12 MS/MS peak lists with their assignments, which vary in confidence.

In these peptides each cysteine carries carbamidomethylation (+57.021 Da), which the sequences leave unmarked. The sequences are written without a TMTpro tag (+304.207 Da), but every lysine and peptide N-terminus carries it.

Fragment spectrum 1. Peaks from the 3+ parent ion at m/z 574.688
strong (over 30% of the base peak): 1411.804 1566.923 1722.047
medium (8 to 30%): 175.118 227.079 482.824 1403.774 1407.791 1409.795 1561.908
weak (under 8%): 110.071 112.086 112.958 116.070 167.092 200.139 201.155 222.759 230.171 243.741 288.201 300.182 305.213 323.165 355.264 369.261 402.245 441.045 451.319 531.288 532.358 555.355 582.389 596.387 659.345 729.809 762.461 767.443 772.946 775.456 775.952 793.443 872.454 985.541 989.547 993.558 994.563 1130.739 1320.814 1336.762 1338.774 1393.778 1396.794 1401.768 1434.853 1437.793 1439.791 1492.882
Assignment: KLNVQENIR
Match probability: 90%
Other contenders: -
Formula: C63[13C]14H134N18[15N]4O21
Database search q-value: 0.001
Residues whose order the peaks leave open: none
What each peak is: 112.086: R-NH3 immonium, 175.118: y1, 288.201: y2, 305.213: tag ion, 369.261: b1^2+, 402.245: y3, 482.824: b3^2+, 531.288: y4, 532.358: b4^2+, 596.387: b5^2+, 659.345: y5, 872.454: y7, 985.541: y8, 1320.814: b6, 1434.853: b7, 1722.047: precursor

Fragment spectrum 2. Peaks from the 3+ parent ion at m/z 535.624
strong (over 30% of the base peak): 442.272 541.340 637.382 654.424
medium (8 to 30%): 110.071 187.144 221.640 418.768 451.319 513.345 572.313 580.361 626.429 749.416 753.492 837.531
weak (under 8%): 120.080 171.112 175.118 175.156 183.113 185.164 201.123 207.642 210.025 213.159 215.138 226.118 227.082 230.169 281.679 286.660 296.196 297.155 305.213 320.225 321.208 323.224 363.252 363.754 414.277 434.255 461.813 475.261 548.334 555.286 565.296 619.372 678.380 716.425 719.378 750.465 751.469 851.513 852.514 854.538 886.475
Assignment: EMLAHFPGAATR
Match probability: 90%
Other contenders: -
Formula: C65[13C]7H114N18[15N]2O19S
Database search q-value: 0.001
Residues whose order the peaks leave open: G8-T11
What each peak is: 110.071: H immonium, 120.080: F immonium, 175.118: y1, 286.660: y6^2+, 305.213: tag ion, 434.255: b1, 475.261: y5, 555.286: y6-NH3, 565.296: b2, 572.313: y6, 678.380: b3, 719.378: y7, 749.416: b4, 886.475: b5

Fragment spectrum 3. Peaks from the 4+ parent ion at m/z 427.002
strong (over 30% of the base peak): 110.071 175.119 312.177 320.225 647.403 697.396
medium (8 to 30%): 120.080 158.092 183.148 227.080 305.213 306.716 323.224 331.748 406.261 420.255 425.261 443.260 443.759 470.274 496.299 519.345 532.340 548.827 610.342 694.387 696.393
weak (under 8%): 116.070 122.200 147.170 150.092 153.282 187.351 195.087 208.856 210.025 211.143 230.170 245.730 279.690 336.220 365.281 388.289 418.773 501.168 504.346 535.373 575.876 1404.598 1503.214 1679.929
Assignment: TLQHTPLNAIHR
Match probability: 99%
Other contenders: -
Formula: C69[13C]7H126N22[15N]2O20
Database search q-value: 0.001
Residues whose order the peaks leave open: H4-T5, P6-L7
What each peak is: 110.071: H immonium, 158.092: y1-NH3, 175.119: y1, 183.148: internal-PL-CO, 211.143: internal-PL, 305.213: tag ion, 312.177: y2, 406.261: b1, 425.261: y3, 443.260: b5^2+, 496.299: y4, 519.345: b2, 610.342: y5, 647.403: b3

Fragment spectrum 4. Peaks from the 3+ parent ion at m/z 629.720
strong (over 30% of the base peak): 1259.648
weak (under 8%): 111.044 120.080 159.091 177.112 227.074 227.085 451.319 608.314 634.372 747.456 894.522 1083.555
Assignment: TLDLFLQTSLK
Match probability: 90%
Other contenders: -
Formula: C75[13C]14H149N15[15N]4O24
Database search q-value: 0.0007
Residues whose order the peaks leave open: T1-D3, L6-L10
What each peak is: 120.080: F immonium, 451.319: y1, 634.372: b3, 747.456: b4, 894.522: b5

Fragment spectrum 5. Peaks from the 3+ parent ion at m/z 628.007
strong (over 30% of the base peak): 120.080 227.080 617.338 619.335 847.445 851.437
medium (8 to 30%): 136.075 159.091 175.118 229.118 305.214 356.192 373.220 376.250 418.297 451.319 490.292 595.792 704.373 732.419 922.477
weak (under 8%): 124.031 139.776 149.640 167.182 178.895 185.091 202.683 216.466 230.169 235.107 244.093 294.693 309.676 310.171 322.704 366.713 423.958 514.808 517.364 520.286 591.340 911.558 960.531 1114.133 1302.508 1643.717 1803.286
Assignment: ANELDLAFSPFPTR
Match probability: 99%
Other contenders: -
Formula: C80[13C]7H133N19[15N]2O25
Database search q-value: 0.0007
Residues whose order the peaks leave open: P12-T13
What each peak is: 120.080: F immonium, 175.118: y1, 185.091: internal-SP, 229.118: internal-LD, 235.107: internal-FS, 244.093: internal-NE, 305.214: tag ion, 356.192: y3-NH3, 373.220: y3, 376.250: b1, 490.292: b2, 520.286: y4, 591.340: a3, 617.338: y5, 619.335: b3, 704.373: y6, 732.419: b4, 847.445: b5, 851.437: y7, 922.477: y8, 960.531: b6

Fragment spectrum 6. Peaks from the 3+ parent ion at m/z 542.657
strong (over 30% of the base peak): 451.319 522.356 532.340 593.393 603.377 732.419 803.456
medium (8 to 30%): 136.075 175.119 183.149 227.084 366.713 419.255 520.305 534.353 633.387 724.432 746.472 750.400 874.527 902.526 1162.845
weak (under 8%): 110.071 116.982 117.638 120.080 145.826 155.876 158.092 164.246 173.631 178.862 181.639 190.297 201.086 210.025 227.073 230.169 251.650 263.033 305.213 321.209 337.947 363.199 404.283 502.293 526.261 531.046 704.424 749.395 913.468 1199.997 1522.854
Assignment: NIAEAVMAAK
Match probability: 99%
Other contenders: -
Formula: C59[13C]14H126N14[15N]4O20S
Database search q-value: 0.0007
Residues whose order the peaks leave open: none
What each peak is: 201.086: internal-AE, 305.213: tag ion, 419.255: b1, 451.319: y1, 522.356: y2, 532.340: b2, 593.393: y3, 603.377: b3, 704.424: a4, 724.432: y4, 732.419: b4, 803.456: b5, 874.527: a6, 902.526: b6

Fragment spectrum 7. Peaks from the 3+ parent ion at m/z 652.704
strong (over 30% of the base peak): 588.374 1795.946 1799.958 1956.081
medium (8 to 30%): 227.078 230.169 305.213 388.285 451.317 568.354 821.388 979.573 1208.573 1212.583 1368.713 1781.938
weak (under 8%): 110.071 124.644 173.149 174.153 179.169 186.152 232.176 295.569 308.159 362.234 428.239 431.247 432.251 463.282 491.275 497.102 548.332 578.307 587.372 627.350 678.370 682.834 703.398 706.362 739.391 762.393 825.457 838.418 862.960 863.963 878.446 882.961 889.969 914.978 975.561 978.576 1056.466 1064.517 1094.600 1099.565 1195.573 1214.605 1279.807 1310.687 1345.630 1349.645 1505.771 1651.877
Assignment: GESQDKDHK
Match probability: 99%
Other contenders: -
Formula: C65[13C]21H141N17[15N]6O27
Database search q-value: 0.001
Residues whose order the peaks leave open: none
What each peak is: 110.071: H immonium, 305.213: tag ion, 362.234: b1, 451.317: y1, 463.282: a2, 491.275: b2, 568.354: y4^2+, 578.307: b3, 588.374: y2, 627.350: b6^2+, 678.370: a4, 703.398: y3, 706.362: b4, 821.388: b5, 1368.713: b7, 1505.771: b8, 1956.081: precursor

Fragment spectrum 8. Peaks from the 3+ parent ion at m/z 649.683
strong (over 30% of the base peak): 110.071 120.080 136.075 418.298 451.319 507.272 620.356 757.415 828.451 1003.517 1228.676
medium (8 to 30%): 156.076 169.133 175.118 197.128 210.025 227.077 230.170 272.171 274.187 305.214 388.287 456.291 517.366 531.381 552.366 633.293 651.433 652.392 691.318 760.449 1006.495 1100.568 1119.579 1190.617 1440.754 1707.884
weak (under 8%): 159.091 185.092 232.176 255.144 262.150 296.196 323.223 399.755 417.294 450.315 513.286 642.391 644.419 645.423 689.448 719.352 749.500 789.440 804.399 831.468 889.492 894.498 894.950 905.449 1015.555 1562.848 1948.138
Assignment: SDIHALTTLGCAEVR
Match probability: 99%
Other contenders: -
Formula: C76[13C]7H140N22[15N]2O27S
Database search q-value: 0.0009
Residues whose order the peaks leave open: S1-D2, G10-E13
What each peak is: 110.071: H immonium, 175.118: y1, 274.187: y2, 305.214: tag ion, 507.272: b2, 620.356: b3, 691.318: y6, 757.415: b4, 804.399: y7, 828.451: b5, 905.449: y8, 1006.495: y9, 1119.579: y10, 1190.617: y11, 1440.754: y13

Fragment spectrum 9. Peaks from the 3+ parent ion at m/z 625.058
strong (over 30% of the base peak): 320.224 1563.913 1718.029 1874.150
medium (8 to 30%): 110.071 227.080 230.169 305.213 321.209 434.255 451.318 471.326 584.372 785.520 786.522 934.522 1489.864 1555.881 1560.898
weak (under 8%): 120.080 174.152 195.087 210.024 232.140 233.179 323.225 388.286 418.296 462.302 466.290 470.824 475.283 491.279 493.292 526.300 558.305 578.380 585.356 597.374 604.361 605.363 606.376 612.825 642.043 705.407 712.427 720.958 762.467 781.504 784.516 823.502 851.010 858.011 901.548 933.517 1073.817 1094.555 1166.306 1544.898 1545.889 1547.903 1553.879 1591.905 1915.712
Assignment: EGLTIDGKK
Match probability: 90%
Other contenders: -
Formula: C65[13C]21H148N14[15N]6O24
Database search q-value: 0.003
Residues whose order the peaks leave open: I5-D6, G7-K8
What each peak is: 305.213: tag ion, 434.255: b1, 451.318: y1, 470.824: y3^2+, 491.279: b2, 604.361: b3, 705.407: b4, 933.517: b6

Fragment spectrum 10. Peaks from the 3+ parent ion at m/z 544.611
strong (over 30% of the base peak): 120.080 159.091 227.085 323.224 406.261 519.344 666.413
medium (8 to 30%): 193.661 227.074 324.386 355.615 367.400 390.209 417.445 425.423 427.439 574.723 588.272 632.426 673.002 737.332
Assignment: TLFWQM[+15.9949]DQSR
Match probability: 45%
Other contenders: TIFWQM[+15.9949]DQSR (45%)
These differ only by I and L, which have the same mass.
What each peak is for the first candidate: 120.080: F immonium, 159.091: W immonium, 390.209: y3, 406.261: b1, 519.344: b2, 588.272: y5-CH4SO, 666.413: b3

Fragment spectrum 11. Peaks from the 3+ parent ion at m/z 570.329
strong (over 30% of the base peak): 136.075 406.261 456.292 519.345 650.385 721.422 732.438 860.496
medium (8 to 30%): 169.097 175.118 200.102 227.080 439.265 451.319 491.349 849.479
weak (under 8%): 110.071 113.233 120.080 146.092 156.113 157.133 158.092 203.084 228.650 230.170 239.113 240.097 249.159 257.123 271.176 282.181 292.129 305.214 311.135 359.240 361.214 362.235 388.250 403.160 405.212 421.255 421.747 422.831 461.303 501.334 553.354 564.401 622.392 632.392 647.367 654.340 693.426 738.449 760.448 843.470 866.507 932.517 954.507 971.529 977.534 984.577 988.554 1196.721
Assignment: TIMAQQYIPAIR
Match probability: 99%
Other contenders: -
Formula: C71[13C]7H130N18[15N]2O20S
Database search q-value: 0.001
Residues whose order the peaks leave open: Y7-I8, A10-I11
What each peak is: 136.075: Y immonium, 158.092: y1-NH3, 169.097: internal-PA, 175.118: y1, 200.102: internal-AQ, 203.084: internal-MA, 228.650: y4^2+, 257.123: internal-QQ, 271.176: y2-NH3, 282.181: internal-IPA, 292.129: internal-QY, 305.214: tag ion, 359.240: y3, 405.212: internal-QYI, 406.261: b1, 439.265: y4-NH3, 456.292: y4, 491.349: a2, 501.334: b2-H2O, 519.345: b2, 622.392: a3, 650.385: b3, 693.426: a4, 721.422: b4, 732.438: y6, 843.470: y7-NH3, 849.479: b5, 860.496: y7, 971.529: y8-NH3, 977.534: b6, 988.554: y8

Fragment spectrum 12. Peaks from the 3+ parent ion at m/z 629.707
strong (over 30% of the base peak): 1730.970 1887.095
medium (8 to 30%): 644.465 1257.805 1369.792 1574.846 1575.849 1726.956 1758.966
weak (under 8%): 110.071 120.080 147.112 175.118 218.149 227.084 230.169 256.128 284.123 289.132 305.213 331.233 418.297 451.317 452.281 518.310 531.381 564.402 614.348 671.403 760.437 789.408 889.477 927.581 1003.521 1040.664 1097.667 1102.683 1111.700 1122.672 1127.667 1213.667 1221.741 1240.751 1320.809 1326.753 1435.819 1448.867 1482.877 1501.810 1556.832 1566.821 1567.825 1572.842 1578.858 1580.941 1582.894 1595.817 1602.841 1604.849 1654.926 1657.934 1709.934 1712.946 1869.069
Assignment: FKNELEIVMR
Match probability: 90%
Other contenders: -
Formula: C73[13C]14H145N17[15N]4O22S
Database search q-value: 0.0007
Residues whose order the peaks leave open: V8-M9
What each peak is: 120.080: F immonium, 175.118: y1, 289.132: y2-NH3, 305.213: tag ion, 452.281: b1, 518.310: y4, 760.437: y6, 889.477: y7, 1003.521: y8, 1127.667: b4, 1240.751: b5, 1369.792: b6, 1435.819: y9, 1482.877: b7, 1887.095: precursor

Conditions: enzyme=trypsin. Run on Orbitrap Exploris 480. Multiply charged fragments may be listed at their singly charged m/z, since the data were charge-deconvoluted.